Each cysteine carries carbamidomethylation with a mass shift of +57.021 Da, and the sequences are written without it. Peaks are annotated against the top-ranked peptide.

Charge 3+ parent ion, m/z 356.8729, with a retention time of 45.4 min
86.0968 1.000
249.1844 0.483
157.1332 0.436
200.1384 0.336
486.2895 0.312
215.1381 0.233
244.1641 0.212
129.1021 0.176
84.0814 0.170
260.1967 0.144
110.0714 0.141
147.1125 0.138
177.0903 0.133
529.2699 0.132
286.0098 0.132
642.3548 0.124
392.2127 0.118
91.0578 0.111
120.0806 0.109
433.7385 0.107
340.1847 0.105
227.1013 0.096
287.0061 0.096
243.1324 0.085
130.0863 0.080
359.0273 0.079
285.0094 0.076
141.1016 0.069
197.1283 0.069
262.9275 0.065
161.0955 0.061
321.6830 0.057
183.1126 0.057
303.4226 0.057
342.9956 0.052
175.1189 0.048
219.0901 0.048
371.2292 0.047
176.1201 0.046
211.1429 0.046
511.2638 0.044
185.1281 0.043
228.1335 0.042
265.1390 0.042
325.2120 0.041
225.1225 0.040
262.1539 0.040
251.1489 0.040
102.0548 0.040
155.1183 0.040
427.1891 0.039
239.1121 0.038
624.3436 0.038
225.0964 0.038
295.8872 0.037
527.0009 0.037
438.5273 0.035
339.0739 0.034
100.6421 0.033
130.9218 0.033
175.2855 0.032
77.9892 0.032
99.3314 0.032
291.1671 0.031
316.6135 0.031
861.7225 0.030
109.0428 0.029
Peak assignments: 147.11 = y1; 291.17 = y3; 392.21 = y4; 529.27 = y5; 265.14 = y5(2+); 642.35 = y6; 321.68 = y6(2+); 185.13 = b2; 129.10 = y1-H2O; 130.09 = y1-NH3; 511.26 = y5-H2O; 624.34 = y6-H2O; 433.74 = y8-H2O(2+); 157.13 = a2; 84.08 = Imm-K-NH3; 86.10 = Imm-L/I; 102.05 = Imm-E; 110.07 = Imm-H
Candidates, best first:
1. ALEILHTSGK (very high)
Error: -0.6 ppm; Explained intensity: 41%; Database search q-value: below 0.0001; Precursor neutral mass: 1067.597 Da; Residues the ladder does not order: A1-L2, E3-I4, S8-G9

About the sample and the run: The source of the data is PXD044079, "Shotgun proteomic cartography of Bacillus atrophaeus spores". The sample material stems from Bacillus atrophaeus ATCC 9372. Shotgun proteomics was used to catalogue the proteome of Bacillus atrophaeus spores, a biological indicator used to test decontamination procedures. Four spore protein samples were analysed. Recorded for this sample: strain: ATCC 9372; material: spores; extract: SDS-PAGE single band, trypsin digest. Digestion was done with trypsin. Instrument used: Q Exactive HF.